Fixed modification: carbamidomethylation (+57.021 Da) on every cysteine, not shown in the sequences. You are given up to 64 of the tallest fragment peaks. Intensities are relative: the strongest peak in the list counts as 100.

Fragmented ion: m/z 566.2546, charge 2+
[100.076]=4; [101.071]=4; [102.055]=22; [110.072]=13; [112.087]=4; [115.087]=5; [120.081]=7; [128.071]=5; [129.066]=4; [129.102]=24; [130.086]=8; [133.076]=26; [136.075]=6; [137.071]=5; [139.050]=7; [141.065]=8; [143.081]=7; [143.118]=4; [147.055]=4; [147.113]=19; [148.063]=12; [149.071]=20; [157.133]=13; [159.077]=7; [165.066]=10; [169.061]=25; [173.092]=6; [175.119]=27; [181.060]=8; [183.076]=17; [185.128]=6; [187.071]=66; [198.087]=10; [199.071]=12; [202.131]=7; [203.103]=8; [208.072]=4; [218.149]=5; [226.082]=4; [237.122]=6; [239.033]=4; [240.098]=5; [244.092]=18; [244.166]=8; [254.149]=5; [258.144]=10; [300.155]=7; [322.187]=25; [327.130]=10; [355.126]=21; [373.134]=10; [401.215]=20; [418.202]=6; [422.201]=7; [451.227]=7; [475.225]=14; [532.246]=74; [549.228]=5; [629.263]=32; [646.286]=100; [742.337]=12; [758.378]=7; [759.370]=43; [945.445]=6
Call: EGGELNGGGGER
Confidence: 0.99
Modified residues: none
Molecular formula: C43H70N16O20
Calculated mass: 1130.4952 Da
Mass error: -0.5 ppm
Protein match: AP-2 complex subunit alpha (ap2a1, A0AB32TP30)
Measured neutral mass: 1130.495 Da
Stretches of unproven order: E1-G2, G9-E11
Fragment assignments: {"a1+": 102.06, "Imm-R-NH3": 112.09, "a2+": 159.08, "b2-H2O+": 169.06, "y1+": 175.12, "b2+": 187.07, "b3-H2O+": 226.08, "b3+": 244.09, "GEL internal": 300.16, "b4-H2O+": 355.13, "b4+": 373.13, "y4+": 418.20, "y5+": 475.23, "y6+": 532.25, "y7-NH3+": 629.26, "y7+": 646.29, "y8+": 759.37, "y10+": 945.45}

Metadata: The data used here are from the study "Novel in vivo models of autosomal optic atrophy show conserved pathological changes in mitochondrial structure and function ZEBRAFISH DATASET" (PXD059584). The material is from Danio rerio. For digestion, trypsin was used. The peptides were measured on Q Exactive. Fragment peaks have been charge-reduced to 1+ wherever their charge could be determined.